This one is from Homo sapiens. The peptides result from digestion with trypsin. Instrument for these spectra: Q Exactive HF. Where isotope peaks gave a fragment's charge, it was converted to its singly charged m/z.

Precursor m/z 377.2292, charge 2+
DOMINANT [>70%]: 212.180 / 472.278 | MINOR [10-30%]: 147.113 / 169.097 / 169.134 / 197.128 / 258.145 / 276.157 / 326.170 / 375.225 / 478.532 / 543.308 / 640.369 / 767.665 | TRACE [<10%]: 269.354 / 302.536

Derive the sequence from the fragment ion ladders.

The precursor ion at m/z 377.2292 carries charge 2+, so its neutral mass is 752.444 Da.

The y series is read from the C-terminus and starts from water plus a proton (19.018):
y1 147.113: +128.095 = K
y2 276.157: +129.044 = E
y3 375.225: +99.068 = V
y4 472.278: +97.053 = P
y6 640.369: +168.091 = a mass that would fit A + P
Gap from the last y ion to MH+: 113.08 = L/I

Putting the steps together: L[168.091 Da]PVEK. This is not a full sequence. L = Leu or Ile.

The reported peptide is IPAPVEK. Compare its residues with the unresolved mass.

168.091 = PA (calculated 168.090)
The peptide's calculated mass is 752.443 Da.

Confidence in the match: near certain, 99%
Peak labels: 472.278: y4; 326.170: internal-PVE; 258.145: y2-H2O; 197.128: internal-PV; 276.157: y2; 169.097: internal-PA; 640.369: y6; 169.134: internal-PV-CO; 147.113: y1; 375.225: y3